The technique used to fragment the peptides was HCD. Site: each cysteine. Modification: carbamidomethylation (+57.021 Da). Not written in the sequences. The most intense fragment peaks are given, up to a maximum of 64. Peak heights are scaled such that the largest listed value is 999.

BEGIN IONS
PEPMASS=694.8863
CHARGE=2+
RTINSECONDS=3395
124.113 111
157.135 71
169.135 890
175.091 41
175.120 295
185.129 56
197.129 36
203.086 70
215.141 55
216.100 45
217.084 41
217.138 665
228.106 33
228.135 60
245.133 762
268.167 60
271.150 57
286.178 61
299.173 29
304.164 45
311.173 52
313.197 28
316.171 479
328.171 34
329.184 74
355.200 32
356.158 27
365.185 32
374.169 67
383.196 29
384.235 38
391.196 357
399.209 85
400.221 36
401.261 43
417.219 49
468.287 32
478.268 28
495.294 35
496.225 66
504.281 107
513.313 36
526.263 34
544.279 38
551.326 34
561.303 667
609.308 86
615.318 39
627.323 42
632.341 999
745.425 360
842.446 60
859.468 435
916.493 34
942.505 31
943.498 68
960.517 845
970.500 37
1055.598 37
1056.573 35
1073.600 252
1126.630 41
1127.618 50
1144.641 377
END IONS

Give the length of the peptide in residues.
Peptide length = 13 residues.

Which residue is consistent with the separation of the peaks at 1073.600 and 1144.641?
It works out to 71.041, which fits alanine (A) (residue mass 71.037).

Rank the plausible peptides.
LMALTNLAGISER (very high, 99%)

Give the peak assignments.
175.120 = y1 +R, 304.164 = y2 +E, 391.196 = y3 +S, 504.281 = y4 +I, 561.303 = y5 +G, 632.341 = y6 +A, 745.425 = y7 +L, 859.468 = y8 +N, 960.517 = y9 +T, 1073.600 = y10 +L, 1144.641 = y11 +A, 245.133 = b2 +LM, 316.171 = b3 +A, 374.169 = y3-NH3, 544.279 = y5-NH3, 615.318 = y6-NH3, 842.446 = y8-NH3, 942.505 = y9-H2O, 943.498 = y9-NH3, 1055.598 = y10-H2O, 1056.573 = y10-NH3, 1126.630 = y11-H2O, 1127.618 = y11-NH3, 627.323 = b6-NH3, 217.138 = a2, 157.135 = int(AL-CO), 175.091 = int(MA-CO), 185.129 = int(AL), 197.129 = int(LT-H2O), 203.086 = int(MA), 215.141 = int(LT), 216.100 = int(TN), 217.084 = int(SE), 228.135 = int(NL), 268.167 = int(ALT-H2O), 286.178 = int(ALT), 299.173 = int(NLA), 311.173 = int(LTN-H2O), 329.184 = int(LTN), 400.221 = int(ALTN), 417.219 = int(MALT)